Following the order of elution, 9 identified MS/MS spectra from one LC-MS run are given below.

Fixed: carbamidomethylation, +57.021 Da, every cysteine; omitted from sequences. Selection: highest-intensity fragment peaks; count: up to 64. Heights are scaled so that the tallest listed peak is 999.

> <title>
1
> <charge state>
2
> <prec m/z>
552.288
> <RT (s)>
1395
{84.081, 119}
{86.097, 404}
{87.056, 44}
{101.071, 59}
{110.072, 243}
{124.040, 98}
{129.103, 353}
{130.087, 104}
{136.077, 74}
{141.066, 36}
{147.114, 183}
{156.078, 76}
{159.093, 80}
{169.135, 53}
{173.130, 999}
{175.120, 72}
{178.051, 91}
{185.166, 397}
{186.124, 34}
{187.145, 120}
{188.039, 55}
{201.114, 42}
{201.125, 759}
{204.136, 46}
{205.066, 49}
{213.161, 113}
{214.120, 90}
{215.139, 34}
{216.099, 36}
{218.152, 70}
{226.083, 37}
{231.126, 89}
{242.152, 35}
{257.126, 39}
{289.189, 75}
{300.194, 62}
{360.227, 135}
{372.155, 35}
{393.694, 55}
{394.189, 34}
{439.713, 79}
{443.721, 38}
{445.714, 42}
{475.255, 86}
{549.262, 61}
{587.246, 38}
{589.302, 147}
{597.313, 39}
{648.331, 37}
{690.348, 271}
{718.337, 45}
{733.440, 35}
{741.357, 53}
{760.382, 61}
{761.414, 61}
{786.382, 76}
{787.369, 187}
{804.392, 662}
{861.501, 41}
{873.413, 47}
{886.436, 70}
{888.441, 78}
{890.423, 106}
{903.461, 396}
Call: SLVNTNDAAAK
Chance of being right: 99%
Not ruled out: n/a
Peaks accounted for: imm. K-NH3 84.081; imm. L/I 86.097; imm. N 87.056; y1-H2O 129.103; y1-NH3 130.087; y1 147.114; a2 173.130; internal LV-CO 185.166; internal VN-CO 186.124; b2 201.125; internal LV 213.161; internal VN 214.120; internal NT 216.099; y2 218.152; y3 289.189; b3 300.194; y4 360.227; internal NDAA 372.155; y8-H2O(2+) 393.694; y8-NH3(2+) 394.189; y9-NH3(2+) 443.721; y5 475.255; y6 589.302; y7 690.348; y8-H2O 786.382; y8-NH3 787.369; y8 804.392; b9 886.436; y9 903.461

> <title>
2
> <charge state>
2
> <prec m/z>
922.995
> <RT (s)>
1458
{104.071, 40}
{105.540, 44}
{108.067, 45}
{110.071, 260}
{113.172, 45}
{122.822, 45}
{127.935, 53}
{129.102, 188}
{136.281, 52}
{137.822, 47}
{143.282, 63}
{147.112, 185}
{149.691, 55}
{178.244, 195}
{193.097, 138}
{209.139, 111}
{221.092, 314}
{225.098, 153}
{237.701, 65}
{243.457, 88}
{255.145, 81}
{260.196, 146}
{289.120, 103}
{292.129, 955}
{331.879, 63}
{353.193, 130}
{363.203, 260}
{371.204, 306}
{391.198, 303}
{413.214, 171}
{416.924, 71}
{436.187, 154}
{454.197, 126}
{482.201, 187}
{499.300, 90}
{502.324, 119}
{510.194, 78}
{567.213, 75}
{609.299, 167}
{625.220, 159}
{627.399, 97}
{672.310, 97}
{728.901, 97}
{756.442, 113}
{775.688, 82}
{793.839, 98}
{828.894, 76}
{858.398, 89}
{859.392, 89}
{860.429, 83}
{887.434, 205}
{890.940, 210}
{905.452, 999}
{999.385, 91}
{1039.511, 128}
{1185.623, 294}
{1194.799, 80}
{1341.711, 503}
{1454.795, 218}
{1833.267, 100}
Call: GYAVIGVSVQDEKSHKK
Chance of being right: 99%
Not ruled out: n/a
Peaks accounted for: imm. H 110.071; y1-H2O 129.102; y1 147.112; a2 193.097; b2 221.092; b3 292.129; internal KSH 353.193; a4 363.203; b4 391.198; y4 499.300; y5 627.399; y6 756.442; y10 1185.623; y12 1341.711; y13 1454.795
Probably co-isolated: ADEGHDM(ox)NISKEEIIK (2+, m/z 922.93): y2 260.196; y4 502.324; b5 510.194; b6 625.220; b9 999.385

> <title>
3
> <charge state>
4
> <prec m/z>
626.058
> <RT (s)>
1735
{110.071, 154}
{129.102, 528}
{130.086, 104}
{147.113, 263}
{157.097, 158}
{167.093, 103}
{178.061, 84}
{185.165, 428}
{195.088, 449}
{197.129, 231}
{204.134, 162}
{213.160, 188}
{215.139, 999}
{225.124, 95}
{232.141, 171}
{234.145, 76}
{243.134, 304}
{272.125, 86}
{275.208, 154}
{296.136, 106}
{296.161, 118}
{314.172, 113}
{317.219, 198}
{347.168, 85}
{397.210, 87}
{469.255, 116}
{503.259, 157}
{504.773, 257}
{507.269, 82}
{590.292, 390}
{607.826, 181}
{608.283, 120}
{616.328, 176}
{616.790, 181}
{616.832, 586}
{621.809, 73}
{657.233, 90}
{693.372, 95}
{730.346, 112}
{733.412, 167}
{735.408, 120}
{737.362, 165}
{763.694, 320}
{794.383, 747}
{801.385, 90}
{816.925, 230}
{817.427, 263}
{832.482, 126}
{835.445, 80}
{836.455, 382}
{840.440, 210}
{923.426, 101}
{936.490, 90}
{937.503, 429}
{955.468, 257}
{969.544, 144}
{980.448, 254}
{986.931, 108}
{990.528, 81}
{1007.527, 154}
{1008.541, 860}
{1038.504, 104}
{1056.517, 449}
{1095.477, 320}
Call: VLTCEEHPNSDHLHVTTVDLGK
Chance of being right: 90%
Not ruled out: n/a
From protein: Phenylalanine--tRNA ligase beta subunit (pheT, A0A2A6EHW7)
Peaks accounted for: imm. H 110.071; y1-H2O 129.102; y1-NH3 130.086; y1 147.113; a2 185.165; y2 204.134; b2 213.160; y3 317.219; prec-NH3(4+) 621.809; y7 733.412; y20(3+) 763.694; y21(3+) 801.385; y15(2+) 816.925; y15(2+) 13C 817.427; y8 832.482; y9 969.544
Probably co-isolated: GHTDFSVGFQR (2+, m/z 625.80): b2 195.088; b3 296.136; y4 507.269; y6 693.372; y7 840.440; y8 955.468; y9 1056.517

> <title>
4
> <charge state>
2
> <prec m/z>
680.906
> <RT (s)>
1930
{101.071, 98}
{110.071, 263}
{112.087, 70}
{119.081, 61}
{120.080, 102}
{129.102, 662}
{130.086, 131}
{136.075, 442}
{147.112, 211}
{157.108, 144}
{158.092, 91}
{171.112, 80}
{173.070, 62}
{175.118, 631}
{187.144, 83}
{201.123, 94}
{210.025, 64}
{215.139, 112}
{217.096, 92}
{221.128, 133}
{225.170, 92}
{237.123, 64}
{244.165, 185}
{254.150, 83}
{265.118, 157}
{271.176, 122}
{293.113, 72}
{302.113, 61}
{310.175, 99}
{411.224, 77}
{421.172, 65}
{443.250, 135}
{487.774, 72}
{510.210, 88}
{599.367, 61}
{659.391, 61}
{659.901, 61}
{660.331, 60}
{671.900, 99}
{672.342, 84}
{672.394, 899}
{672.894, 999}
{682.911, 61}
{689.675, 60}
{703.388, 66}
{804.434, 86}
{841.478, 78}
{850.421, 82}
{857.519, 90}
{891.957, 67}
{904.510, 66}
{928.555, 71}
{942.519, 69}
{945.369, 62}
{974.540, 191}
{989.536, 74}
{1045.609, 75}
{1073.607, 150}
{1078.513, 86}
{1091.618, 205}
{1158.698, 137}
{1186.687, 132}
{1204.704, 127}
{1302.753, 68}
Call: RLYAQATVAVLR
Chance of being right: 99%
Not ruled out: n/a
Peaks accounted for: imm. Q 101.071; imm. R-NH3 112.087; imm. Y 136.075; y1-H2O 157.108; y1-NH3 158.092; y1 175.118; y2-NH3 271.176; b8-H2O(2+) 443.250; b9(2+) 487.774; prec-H2O(2+) 671.900; prec-NH3(2+) 672.394; prec-NH3(2+) 13C 672.894; b6 703.388; b7 804.434; y8 857.519; y9 928.555; b9 974.540; a10 1045.609; b10 1073.607; y10 1091.618; a11 1158.698; b11 1186.687; y11 1204.704

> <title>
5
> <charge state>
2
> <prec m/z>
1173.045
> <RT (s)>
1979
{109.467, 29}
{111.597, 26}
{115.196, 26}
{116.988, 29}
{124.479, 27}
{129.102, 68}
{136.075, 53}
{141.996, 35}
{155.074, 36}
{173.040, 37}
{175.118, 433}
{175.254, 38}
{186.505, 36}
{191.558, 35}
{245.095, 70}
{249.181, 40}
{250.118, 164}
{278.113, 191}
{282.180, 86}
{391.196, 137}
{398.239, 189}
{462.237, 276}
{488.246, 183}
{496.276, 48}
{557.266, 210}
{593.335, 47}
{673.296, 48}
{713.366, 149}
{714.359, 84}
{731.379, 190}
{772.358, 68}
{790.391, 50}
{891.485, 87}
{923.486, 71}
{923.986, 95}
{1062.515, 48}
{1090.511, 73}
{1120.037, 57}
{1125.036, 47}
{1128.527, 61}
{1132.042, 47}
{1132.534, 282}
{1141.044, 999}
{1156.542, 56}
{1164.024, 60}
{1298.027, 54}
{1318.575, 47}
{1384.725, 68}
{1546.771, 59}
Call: NYIANNVM(ox)TYGEIDSRPTDR
Chance of being right: 90%
Not ruled out: n/a
Peaks accounted for: imm. Y 136.075; y1 175.118; a2 250.118; b2 278.113; b3 391.196; b4 462.237; y4 488.246; b6-NH3 673.296; y6-H2O 713.366; y6-NH3 714.359; y6 731.379; b7-NH3 772.358; y10-NH3 1128.527; prec-CH4SO(2+) 1141.044

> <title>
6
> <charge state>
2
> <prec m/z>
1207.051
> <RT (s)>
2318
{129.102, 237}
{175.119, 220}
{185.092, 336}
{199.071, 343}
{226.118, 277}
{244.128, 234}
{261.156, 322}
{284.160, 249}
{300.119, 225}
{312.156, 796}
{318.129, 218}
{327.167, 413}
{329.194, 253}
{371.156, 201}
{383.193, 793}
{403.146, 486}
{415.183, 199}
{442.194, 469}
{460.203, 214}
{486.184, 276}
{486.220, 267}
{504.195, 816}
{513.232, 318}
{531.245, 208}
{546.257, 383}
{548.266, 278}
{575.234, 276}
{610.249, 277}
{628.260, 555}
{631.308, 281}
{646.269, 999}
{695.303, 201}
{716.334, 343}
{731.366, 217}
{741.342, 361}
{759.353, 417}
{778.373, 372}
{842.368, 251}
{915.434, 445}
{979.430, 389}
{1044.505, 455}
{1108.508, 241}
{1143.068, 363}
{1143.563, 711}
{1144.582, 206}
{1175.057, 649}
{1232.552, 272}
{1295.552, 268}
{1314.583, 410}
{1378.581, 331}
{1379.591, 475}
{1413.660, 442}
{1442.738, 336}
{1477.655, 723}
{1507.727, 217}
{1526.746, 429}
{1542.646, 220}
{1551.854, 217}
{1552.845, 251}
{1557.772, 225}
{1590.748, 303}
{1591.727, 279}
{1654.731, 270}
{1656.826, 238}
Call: AATTDADIIVM(ox)CGVHFM(ox)GETNK
Chance of being right: 90%
Not ruled out: n/a
From protein: Quinolinate synthase (nadA, A0A2G8IBR4)
Peaks accounted for: y1-H2O 129.102; b3-H2O 226.118; b3 244.128; y2 261.156; internal TTD-H2O 300.119; internal TTD 318.129; b4-H2O 327.167; internal TDAD 403.146; internal DADI 415.183; b5-H2O 442.194; b5 460.203; b6-H2O 513.232; b6 531.245; y5 548.266; b7-H2O 628.260; y6-CH4SO 631.308; b7 646.269; y6 695.303; b8-H2O 741.342; b8 759.353; y7-CH4SO 778.373; y7 842.368; y8-CH4SO 915.434; y8 979.430; y11 1295.552; y12-CH4SO 1378.581; y12-CH4SO 13C 1379.591; y13-CH4SO 1477.655; b15-CH4SO 1507.727; y14-CH4SO 1590.748; y14 1654.731

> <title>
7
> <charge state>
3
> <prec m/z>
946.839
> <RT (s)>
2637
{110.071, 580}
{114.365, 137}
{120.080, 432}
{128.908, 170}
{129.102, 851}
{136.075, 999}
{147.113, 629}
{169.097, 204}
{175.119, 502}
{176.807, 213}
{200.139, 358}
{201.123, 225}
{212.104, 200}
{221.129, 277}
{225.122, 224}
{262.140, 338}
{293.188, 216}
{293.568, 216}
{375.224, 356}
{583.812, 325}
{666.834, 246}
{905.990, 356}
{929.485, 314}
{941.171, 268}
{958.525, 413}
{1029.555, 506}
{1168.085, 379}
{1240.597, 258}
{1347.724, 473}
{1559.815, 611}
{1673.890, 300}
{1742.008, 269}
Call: TFGSRPITLSTVSPDLHAAVGENLLDK
Chance of being right: 90%
Not ruled out: n/a
Peaks accounted for: imm. H 110.071; imm. F 120.080; y1-H2O 129.102; y1 147.113; internal LS 201.123; a2 221.129; y2 262.140; y3 375.224; y11(2+) 583.812; prec-NH3(3+) 941.171; y9 958.525; y10 1029.555; b13 1347.724; b15 1559.815

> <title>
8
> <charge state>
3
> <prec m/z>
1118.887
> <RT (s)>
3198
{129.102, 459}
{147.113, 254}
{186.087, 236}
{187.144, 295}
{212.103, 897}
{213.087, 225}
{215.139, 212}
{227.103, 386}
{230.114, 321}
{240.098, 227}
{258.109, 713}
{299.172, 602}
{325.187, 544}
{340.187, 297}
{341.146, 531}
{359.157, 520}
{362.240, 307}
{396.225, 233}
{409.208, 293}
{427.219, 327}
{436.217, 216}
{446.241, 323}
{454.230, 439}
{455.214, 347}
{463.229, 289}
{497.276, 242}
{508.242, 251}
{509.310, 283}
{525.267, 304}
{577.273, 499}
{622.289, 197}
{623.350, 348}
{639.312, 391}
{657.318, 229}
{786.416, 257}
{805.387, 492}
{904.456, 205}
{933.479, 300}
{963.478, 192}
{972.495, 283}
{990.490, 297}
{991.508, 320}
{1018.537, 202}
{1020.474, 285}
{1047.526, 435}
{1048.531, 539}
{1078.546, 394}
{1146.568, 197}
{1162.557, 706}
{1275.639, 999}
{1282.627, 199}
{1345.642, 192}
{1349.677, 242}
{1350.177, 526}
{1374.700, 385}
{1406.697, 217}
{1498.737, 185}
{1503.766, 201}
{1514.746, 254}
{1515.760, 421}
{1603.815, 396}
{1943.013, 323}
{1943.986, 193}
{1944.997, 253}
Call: QETIANPNIAGESSPELTQVIDNFYNFSKK
Chance of being right: 99%
Not ruled out: n/a
Peaks accounted for: y1-H2O 129.102; y1 147.113; internal AN 186.087; internal TI-CO 187.144; internal NP 212.103; internal TI 215.139; internal PE 227.103; a2 230.114; b2-H2O 240.098; b2 258.109; internal IAN 299.172; internal PNI 325.187; internal PEL 340.187; b3-H2O 341.146; b3 359.157; y3 362.240; internal IANP 396.225; internal SPEL 427.219; b4-H2O 454.230; b4-NH3 455.214; y4 509.310; b5-H2O 525.267; y5 623.350; b6-H2O 639.312; b6 657.318; y6 786.416; y7 933.479; b9-H2O 963.478; y8 1047.526; y8 13C 1048.531; y9 1162.557; y10 1275.639; y24(2+) 1349.677; y24(2+) 13C 1350.177; y11 1374.700; y25(2+) 1406.697; y27(2+) 1498.737; y13 1603.815; y16 1943.013

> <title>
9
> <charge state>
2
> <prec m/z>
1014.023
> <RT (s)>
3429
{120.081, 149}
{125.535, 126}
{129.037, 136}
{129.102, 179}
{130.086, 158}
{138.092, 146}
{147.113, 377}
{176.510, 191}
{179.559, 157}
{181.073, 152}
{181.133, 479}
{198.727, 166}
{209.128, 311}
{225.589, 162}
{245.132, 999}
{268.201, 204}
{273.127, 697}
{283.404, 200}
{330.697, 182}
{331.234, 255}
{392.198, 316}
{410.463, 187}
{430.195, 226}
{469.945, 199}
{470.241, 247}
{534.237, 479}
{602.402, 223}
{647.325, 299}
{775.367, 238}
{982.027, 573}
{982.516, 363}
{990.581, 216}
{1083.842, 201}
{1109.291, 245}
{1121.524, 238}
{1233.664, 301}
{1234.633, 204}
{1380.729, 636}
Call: (ac)-MVFNIFGADRIDQFAIK
Chance of being right: 99%
Not ruled out: n/a
Peaks accounted for: imm. F 120.081; y1-H2O 129.102; y1-NH3 130.086; y1 147.113; a2 245.132; b2 273.127; y3 331.234; a3 392.198; b4 534.237; b5 647.325; b13(2+) 775.367; y8 990.581; y11 1233.664; y12 1380.729

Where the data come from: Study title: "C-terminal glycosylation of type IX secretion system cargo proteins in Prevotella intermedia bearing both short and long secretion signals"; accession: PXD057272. Source organism: Prevotella intermedia ATCC 25611 = DSM 20706. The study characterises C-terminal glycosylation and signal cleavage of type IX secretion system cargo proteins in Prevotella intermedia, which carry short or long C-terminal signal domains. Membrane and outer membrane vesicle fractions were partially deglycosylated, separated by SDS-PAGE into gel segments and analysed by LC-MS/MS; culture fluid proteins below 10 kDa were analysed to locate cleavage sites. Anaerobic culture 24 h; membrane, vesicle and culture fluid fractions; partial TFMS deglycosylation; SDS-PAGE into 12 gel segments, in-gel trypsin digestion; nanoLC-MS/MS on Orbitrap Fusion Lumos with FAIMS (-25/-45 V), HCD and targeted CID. Sample details: strain: ATCC 25611; medium: brain-heart infusion and tryptic soy broth with hemin, vitamin K and cysteine; time: 24 h growth. The enzyme used for digestion was trypsin. Mass spectrometer: Orbitrap Fusion Lumos.